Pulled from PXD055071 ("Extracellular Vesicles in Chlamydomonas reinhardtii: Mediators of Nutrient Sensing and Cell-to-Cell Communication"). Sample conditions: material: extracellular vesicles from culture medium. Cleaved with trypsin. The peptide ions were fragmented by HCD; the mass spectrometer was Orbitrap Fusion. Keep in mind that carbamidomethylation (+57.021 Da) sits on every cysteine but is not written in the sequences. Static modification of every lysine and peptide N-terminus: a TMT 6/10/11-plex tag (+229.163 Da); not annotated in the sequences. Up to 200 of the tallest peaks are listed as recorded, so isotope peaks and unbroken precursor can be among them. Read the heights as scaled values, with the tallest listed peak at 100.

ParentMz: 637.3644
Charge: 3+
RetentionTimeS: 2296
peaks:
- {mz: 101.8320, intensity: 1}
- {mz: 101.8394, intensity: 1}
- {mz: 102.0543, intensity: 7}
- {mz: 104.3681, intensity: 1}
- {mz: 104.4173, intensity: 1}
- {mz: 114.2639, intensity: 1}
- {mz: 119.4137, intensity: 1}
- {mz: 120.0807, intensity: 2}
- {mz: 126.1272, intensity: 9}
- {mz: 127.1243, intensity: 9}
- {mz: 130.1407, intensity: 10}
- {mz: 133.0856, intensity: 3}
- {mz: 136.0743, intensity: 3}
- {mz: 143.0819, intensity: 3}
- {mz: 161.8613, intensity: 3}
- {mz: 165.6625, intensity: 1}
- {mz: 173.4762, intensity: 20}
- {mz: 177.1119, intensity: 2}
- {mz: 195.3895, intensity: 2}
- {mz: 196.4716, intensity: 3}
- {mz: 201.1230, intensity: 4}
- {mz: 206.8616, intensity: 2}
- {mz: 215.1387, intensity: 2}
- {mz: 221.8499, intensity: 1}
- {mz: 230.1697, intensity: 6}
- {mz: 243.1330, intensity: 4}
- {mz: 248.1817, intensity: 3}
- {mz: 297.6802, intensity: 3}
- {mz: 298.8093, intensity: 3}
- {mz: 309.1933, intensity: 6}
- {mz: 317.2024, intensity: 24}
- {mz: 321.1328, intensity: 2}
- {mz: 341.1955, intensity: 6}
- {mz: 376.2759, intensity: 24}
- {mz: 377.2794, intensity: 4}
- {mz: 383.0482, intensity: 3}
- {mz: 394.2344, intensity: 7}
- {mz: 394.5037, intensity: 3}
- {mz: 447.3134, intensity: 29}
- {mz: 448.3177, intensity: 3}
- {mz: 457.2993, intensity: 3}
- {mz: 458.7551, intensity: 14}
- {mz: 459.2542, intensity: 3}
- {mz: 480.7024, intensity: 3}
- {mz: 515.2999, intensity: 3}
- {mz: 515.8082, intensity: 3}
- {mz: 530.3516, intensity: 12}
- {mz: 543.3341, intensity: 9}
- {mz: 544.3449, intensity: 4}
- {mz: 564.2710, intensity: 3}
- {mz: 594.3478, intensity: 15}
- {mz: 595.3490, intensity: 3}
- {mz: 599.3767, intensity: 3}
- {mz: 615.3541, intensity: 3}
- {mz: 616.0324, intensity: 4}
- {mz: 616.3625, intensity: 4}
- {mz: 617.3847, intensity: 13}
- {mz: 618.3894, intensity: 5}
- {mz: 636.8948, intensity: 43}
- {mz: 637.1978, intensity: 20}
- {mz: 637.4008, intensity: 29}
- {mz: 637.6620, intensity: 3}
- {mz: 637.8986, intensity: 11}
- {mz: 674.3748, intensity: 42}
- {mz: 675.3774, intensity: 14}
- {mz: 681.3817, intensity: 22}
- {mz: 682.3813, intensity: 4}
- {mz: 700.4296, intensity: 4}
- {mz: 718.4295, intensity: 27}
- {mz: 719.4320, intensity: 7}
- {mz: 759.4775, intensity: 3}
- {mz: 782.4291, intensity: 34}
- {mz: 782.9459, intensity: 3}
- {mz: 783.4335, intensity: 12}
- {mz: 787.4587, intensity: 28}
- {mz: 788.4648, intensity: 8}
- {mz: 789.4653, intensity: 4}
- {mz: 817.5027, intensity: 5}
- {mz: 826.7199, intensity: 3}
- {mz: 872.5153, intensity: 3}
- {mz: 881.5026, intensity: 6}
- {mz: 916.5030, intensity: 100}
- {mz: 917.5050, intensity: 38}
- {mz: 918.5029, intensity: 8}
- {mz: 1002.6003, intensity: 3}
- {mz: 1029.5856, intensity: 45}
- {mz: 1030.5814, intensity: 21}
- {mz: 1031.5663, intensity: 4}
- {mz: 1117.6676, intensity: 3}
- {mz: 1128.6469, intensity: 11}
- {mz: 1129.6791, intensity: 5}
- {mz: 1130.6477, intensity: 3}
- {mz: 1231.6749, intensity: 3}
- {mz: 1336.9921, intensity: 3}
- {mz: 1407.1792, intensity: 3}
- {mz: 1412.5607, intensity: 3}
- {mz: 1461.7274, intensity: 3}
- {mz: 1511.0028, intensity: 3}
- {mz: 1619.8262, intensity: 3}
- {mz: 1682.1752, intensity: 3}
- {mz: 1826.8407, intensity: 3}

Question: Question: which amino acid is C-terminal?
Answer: K, that is, lysine.

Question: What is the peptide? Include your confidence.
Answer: LAEMIELVTSM(+15.99)AK, high, 99%

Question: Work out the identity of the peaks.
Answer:
- y1 +K, 376.2759
- y2 +A, 447.3134
- y3 +M(+15.99), 594.3478
- y3++, 297.6802
- y4 +S, 681.3817
- y4++, 341.1955
- y5 +T, 782.4291
- y6 +V, 881.5026
- b3 +LAE, 543.3341
- b4 +M, 674.3748
- b5 +I, 787.4587
- b6 +E, 916.5030
- b7 +L, 1029.5856
- b8 +V, 1128.6469
- y3-CH4SO, 530.3516
- y4-CH4SO, 617.3847
- y4-CH4SO++, 309.1933
- y5-CH4SO, 718.4295
- y6-CH4SO, 817.5027
- p-CH4SO+++, 616.0324
- int(VT), 201.1230
- int(IE-CO), 215.1387
- int(IE), 243.1330
- Imm-E, 102.0543
- cleaved tag, 230.1697
- reporter ion, 126.1272
- reporter ion, 127.1243
- reporter ion, 130.1407
- y1 M+1, 377.2794
- y2 M+1, 448.3177
- y3 M+1, 595.3490
- p-CH4SO+++ M+1, 616.3625
- y4-CH4SO M+1, 618.3894
- b4 M+1, 675.3774
- y4 M+1, 682.3813
- y5-CH4SO M+1, 719.4320
- y5 M+1, 783.4335
- b5 M+1, 788.4648
- b5 M+2, 789.4653
- b6 M+1, 917.5050
- b6 M+2, 918.5029
- b7 M+1, 1030.5814